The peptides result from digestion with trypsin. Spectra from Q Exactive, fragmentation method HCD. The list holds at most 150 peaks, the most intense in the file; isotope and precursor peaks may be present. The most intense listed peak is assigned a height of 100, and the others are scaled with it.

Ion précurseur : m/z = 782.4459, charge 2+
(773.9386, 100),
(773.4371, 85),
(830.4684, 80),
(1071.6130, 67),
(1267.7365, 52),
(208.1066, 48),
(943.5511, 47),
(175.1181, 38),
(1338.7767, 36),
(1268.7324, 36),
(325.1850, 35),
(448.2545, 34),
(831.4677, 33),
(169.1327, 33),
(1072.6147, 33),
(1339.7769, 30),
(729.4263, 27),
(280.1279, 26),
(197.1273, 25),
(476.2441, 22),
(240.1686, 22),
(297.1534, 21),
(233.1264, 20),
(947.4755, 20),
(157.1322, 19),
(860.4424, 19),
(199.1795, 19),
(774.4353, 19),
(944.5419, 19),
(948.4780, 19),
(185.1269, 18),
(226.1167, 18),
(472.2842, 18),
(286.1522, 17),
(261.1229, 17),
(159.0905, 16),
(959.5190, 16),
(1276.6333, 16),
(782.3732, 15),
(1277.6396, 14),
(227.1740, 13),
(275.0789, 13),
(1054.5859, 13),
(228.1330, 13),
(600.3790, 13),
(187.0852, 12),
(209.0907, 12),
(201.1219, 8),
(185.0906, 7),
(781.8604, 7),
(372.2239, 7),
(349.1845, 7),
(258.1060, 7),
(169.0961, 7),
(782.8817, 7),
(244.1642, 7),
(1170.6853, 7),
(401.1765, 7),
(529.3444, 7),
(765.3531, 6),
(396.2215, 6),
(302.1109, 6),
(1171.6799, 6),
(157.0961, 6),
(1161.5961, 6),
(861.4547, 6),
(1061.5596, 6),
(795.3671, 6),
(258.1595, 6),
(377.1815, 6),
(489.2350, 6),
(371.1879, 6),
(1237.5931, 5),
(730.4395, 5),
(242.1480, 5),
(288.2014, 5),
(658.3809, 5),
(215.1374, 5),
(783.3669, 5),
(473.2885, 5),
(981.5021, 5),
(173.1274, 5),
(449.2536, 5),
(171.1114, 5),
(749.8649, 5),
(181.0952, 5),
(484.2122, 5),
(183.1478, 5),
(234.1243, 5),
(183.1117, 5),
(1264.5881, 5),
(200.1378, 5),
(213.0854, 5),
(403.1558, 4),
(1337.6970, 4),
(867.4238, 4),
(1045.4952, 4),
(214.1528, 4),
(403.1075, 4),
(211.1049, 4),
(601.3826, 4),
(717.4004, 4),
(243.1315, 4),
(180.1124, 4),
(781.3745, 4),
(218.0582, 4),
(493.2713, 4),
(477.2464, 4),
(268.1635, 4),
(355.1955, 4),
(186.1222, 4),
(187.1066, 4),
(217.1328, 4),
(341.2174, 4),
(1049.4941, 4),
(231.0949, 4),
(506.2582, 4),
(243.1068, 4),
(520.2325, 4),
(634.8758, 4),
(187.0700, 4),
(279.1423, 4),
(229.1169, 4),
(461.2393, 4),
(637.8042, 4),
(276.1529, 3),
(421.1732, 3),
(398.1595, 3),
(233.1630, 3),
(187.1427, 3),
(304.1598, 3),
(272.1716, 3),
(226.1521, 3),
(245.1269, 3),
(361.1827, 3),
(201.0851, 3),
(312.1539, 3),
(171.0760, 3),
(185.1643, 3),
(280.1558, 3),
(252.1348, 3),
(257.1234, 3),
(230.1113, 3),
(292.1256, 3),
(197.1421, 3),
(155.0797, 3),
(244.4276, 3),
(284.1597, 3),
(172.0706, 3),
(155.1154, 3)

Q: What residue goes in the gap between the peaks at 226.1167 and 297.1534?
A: Spacing 71.0367 -> alanine (A), residue mass 71.0371.

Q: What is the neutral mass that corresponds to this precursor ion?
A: By the relation M = (m/z − 1.00728) × 2, M is 1562.877 Da.

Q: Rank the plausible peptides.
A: QPAPVQITAEQILR (very strong, 99%)

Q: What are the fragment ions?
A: 169.0961 -> PA internal | 169.1327 -> PV-CO internal | 175.1181 -> y1 | 187.1427 -> IT-CO internal | 197.1273 -> PV internal | 199.1795 -> IL-CO internal | 200.1378 -> VQ-CO internal | 201.0851 -> AE internal | 208.1066 -> b2-H2O | 209.0907 -> b2-NH3 | 214.1528 -> QI-CO internal | 215.1374 -> IT internal | 226.1167 -> b2 | 227.1740 -> IL internal | 228.1330 -> VQ internal | 230.1113 -> EQ-CO internal | 242.1480 -> QI internal | 258.1060 -> EQ internal | 268.1635 -> APV internal | 279.1423 -> b3-H2O | 280.1279 -> b3-NH3 | 288.2014 -> y2 | 297.1534 -> b3 | 325.1850 -> PVQ internal | 341.2174 -> VQI internal | 371.1879 -> EQI internal | 377.1815 -> b4-NH3 | 396.2215 -> APVQ internal | 472.2842 -> y8 2+ | 476.2441 -> b5-NH3 | 477.2464 -> b5-NH3 iso1 | 493.2713 -> b5 | 529.3444 -> y4 | 658.3809 -> y5 | 717.4004 -> b7-NH3 | 729.4263 -> y6 | 773.4371 -> precursor-H2O 2+ | 773.9386 -> precursor-NH3 2+ | 774.4353 -> precursor-NH3 2+ iso1 | 830.4684 -> y7 | 831.4677 -> y7 iso1 | 943.5511 -> y8 | 1054.5859 -> y9-NH3 | 1071.6130 -> y9 | 1072.6147 -> y9 iso1 | 1170.6853 -> y10 | 1171.6799 -> y10 iso1 | 1267.7365 -> y11 | 1268.7324 -> y11 iso1 | 1338.7767 -> y12 | 1339.7769 -> y12 iso1

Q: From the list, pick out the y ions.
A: y1, y2, y4, y5, y6, y7, y8, y9, y10, y11 and y12.